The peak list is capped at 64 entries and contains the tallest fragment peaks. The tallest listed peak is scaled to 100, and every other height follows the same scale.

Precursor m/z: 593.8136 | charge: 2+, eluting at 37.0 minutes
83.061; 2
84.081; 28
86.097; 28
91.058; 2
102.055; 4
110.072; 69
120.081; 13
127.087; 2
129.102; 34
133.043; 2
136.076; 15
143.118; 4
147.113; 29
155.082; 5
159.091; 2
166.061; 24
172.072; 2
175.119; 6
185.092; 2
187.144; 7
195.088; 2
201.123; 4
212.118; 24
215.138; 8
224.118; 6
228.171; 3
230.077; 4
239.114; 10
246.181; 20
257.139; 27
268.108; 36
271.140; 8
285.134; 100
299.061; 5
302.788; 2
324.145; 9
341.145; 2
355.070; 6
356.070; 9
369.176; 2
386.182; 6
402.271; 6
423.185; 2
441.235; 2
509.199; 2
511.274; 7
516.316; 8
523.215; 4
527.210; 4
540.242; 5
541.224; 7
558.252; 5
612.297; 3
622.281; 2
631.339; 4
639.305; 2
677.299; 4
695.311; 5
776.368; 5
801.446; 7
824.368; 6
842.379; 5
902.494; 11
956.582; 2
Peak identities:
  285.134 b2
  110.072 immonium H
  129.102 y1-H2O
  147.113 y1
  86.097 immonium L/I
  84.081 immonium K-NH3
  257.139 a2
  246.181 y2
  120.081 immonium F
  902.494 y9
  239.114 int. HT
  271.140 int. NGV
  516.316 y5
  511.274 y10-H2O(2+)
  801.446 y8
  402.271 y4
  824.368 b8-H2O
  386.182 b3
  842.379 b8
  631.339 y6
  230.077 int. DN
  228.171 y2-H2O
  172.072 int. NG
Proposed peptide: FHTGIDNGVVK
P(correct): 99%
Modifications: none; Molecular formula: C53H83N15O16; Calculated monoisotopic mass: 1185.6142 Da; Error: -1.3 ppm; Explained intensity: 64%; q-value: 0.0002; Source protein: Fructose-bisphosphate aldolase (FBA1, P14540); Protein positions: 275-285; Measured neutral mass: 1185.613 Da; Cleavage: one end was not made by the enzyme; Order not shown by the fragments: F1-H2, G4-I5

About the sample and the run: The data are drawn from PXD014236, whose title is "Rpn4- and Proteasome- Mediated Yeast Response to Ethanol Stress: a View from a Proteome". Organism(s): Saccharomyces cerevisiae. The digest was prepared with trypsin. Instrument | Q Exactive HF.